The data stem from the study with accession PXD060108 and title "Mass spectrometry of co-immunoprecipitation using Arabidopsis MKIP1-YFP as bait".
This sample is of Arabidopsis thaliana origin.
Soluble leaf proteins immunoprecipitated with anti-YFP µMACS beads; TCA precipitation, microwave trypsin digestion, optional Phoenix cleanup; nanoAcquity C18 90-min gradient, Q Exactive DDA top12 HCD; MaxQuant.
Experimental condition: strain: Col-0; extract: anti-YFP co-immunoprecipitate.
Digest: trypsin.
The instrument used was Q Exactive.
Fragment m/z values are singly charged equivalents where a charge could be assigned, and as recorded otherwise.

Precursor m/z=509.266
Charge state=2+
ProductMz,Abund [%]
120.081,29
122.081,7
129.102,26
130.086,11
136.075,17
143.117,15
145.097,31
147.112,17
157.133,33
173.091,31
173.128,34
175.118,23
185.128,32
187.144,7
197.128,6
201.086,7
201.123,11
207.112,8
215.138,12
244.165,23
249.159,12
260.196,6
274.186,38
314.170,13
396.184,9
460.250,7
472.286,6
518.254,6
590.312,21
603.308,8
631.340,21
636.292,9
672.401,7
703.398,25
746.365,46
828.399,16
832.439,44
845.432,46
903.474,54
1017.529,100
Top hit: TAVDIEDVR
P(correct): 0.99
Also possible: nothing close
Theoretical neutral mass: 1016.5138 Da
Intensity explained: 32%
Backbone bonds with an ion: 6 of 8
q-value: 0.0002
Observed mass: 1016.517 Da
Stretches of unproven order: T1-A2, E6-D7
Labelled peaks:
845.432,y7
746.365,y6
274.186,y2
145.097,a2
173.091,b2
175.118,y1
244.165,a3
631.340,y5
828.399,y7-NH3
518.254,y4